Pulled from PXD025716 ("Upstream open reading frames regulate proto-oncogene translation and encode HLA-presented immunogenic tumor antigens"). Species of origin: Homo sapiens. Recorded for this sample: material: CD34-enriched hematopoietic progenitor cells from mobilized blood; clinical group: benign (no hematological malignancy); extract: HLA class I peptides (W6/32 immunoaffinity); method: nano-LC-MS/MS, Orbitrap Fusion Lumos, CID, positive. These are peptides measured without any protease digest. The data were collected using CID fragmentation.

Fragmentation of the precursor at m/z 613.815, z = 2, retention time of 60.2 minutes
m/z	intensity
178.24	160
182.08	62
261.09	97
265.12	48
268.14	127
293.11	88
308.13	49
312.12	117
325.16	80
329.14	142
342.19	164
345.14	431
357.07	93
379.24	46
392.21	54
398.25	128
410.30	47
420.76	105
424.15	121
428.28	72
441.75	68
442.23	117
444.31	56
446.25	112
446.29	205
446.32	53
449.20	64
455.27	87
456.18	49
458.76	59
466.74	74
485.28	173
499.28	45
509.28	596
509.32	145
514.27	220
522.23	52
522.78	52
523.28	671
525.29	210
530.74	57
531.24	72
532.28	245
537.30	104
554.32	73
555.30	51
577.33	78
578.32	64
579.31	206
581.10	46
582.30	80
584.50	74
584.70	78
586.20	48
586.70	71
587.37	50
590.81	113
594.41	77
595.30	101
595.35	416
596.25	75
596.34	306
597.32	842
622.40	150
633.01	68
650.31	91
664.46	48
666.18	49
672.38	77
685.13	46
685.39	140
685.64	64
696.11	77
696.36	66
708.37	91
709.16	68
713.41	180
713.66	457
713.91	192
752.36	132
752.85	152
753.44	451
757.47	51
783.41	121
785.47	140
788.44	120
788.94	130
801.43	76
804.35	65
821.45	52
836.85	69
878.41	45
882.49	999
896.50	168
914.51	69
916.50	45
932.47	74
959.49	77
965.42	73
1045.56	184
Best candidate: (-17.03)-QRLKIMEYY [0.99]
Modifications: cyclisation to pyroglutamate on the N-terminus | Intensity explained: 28%
Identified fragments:
- y1+, 182.08
- b2+, 268.14
- y2+, 345.14
- internal MEY, 424.15
- b7++, 441.75
- y3-H2O+, 456.18
- b4+, 509.32
- b8-H2O++, 514.27
- b8++, 523.28
- a5+, 594.41
- b5+, 622.40
- b6+, 753.44
- b7+, 882.49
- y7+, 959.49
- b8+, 1045.56